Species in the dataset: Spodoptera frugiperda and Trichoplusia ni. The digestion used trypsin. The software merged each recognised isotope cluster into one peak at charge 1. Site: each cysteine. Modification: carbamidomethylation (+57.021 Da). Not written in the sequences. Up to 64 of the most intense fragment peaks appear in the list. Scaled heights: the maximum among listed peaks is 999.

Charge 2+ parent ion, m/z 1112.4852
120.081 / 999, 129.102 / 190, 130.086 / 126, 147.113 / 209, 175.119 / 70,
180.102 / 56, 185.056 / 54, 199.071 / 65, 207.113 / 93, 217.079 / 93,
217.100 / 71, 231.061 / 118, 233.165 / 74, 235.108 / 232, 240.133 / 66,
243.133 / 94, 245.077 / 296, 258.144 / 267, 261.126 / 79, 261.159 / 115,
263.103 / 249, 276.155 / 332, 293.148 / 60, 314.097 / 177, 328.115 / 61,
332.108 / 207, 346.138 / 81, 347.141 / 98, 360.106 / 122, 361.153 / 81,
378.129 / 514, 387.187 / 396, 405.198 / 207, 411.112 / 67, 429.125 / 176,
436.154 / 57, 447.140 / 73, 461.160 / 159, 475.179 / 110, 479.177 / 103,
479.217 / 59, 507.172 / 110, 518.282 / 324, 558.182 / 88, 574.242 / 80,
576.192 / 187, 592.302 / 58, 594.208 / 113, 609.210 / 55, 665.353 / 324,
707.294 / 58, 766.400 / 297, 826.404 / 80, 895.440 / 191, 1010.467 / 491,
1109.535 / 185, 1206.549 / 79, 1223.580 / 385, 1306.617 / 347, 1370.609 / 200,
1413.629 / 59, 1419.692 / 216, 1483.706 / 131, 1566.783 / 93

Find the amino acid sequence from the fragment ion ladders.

With a charge of 2+, the precursor at m/z 1112.4852 amounts to 2222.956 Da as a neutral molecule.

y ions, from the C-terminus, starting at water plus a proton (19.018):
y1 147.113: +128.095 = K
y2 276.155: +129.042 = E
y3 405.198: +129.043 = E
y4 518.282: +113.084 = L/I
y5 665.353: +147.071 = F
y6 766.400: +101.047 = T
y7 895.440: +129.040 = E
y8 1010.467: +115.027 = D
y9 1109.535: +99.068 = V
y10 1223.580: +114.045 = N
y11 1370.609: +147.029 = M(+15.99)
y12 1483.706: +113.097 = L/I
Mass difference, last y ion to MH+: 740.26 = residues not identified by this step

b series, read from the N-terminus, beginning at a proton (1.007):
b2 263.103: +262.096 = a gap that could be D + F, or M + M
b3 378.129: +115.026 = D
b4 507.172: +129.043 = E
b5 594.208: +87.036 = S

Given the precursor mass, the b ion at 594.208 and the y ion at 1483.706 break bonds that are 147.06 apart: F

What the steps support is {262.096}DESFLM[+15.9949]NVDETFLEEK; they leave the rest open. Mass does not tell L from I, so L stands for either.

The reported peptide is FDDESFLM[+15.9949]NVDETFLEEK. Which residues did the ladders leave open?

FD weighs 262.095, for the gap of 262.096.
Its calculated mass is 2222.957 Da, and the precursor gives 2222.956.

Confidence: very high
Explained peaks:
ion	m/z
imm(F)	120.081
y1-H2O+	129.102
y1-NH3+	130.086
y1+	147.113
internal DD	231.061
internal FL-CO	233.165
a2+	235.108
internal LE	243.133
internal DE	245.077
y2-H2O+	258.144
internal LM[+15.9949]	261.126
internal FL	261.159
b2+	263.103
y2+	276.155
internal DES-H2O	314.097
internal DES	332.108
internal DDE	360.106
internal M[+15.9949]NV	361.153
b3+	378.129
y3-H2O+	387.187
y3+	405.198
a4+	479.177
b4+	507.172
y4+	518.282
b5-H2O+	576.192
b5+	594.208
y5+	665.353
y6+	766.400
y7+	895.440
y8+	1010.467
y9+	1109.535
y10-NH3+	1206.549
y10+	1223.580
y11-CH4SO+	1306.617
y11+	1370.609
y12-CH4SO+	1419.692
y12+	1483.706